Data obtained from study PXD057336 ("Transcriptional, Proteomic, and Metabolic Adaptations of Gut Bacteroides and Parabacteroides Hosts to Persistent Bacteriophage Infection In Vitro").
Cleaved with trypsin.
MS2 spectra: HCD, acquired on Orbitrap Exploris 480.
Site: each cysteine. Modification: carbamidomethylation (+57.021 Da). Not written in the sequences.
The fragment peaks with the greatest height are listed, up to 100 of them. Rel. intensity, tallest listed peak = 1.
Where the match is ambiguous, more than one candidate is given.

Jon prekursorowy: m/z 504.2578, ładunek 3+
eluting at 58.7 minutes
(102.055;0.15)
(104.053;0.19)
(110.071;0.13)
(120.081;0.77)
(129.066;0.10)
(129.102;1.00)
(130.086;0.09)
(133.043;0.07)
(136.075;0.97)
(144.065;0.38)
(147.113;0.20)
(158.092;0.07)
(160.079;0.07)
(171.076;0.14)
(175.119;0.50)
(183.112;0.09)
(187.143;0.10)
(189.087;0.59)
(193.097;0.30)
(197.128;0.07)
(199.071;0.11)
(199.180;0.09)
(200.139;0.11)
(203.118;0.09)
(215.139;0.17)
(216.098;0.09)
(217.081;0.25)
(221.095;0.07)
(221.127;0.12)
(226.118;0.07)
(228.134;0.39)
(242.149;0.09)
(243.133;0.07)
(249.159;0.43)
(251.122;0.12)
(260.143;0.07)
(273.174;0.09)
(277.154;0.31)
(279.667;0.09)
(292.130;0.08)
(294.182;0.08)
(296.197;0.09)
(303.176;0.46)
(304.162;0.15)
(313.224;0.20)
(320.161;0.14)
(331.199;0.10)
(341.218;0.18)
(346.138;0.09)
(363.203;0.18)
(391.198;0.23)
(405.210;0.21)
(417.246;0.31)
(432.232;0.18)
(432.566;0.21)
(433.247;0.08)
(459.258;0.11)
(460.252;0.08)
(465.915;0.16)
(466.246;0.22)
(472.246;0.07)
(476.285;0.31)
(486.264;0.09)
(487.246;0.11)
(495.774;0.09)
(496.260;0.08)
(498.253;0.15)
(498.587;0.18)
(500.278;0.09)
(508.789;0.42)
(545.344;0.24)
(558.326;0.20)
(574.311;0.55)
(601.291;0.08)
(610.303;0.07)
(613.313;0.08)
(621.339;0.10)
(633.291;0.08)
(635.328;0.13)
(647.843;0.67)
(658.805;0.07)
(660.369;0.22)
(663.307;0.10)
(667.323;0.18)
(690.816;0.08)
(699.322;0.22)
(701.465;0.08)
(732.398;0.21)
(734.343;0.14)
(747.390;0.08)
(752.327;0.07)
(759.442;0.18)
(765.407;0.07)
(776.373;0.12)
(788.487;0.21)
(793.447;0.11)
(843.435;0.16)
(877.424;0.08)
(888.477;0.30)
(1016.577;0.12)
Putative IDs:
#1 DTFMKEVDKLER 99%
Modified residues: none
Precursor error: +1.2 ppm
Matched intensity: 38%
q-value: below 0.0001
Neutral mass: 1509.752 Da
Annotation: imm E 102.06 | imm M 104.05 | imm F 120.08 | y1-NH3 158.09 | y1 175.12 | a2 189.09 | b2-H2O 199.07 | b2 217.08 | y4 2+ 273.17 | y2 304.16 | b3-H2O 346.14 | y3 417.25 | y10 3+ 432.23 | y10 3+ 13C 432.57 | y11 3+ 465.92 | y11 3+ 13C 466.25 | p-H2O 3+ 498.25 | p-NH3 3+ 498.59 | y8-NH3 2+ 500.28 | y8 2+ 508.79 | y4 545.34 | y9 2+ 574.31 | y10 2+ 647.84 | y5 660.37 | b6 752.33 | y6 759.44 | y7 888.48 | y8 1016.58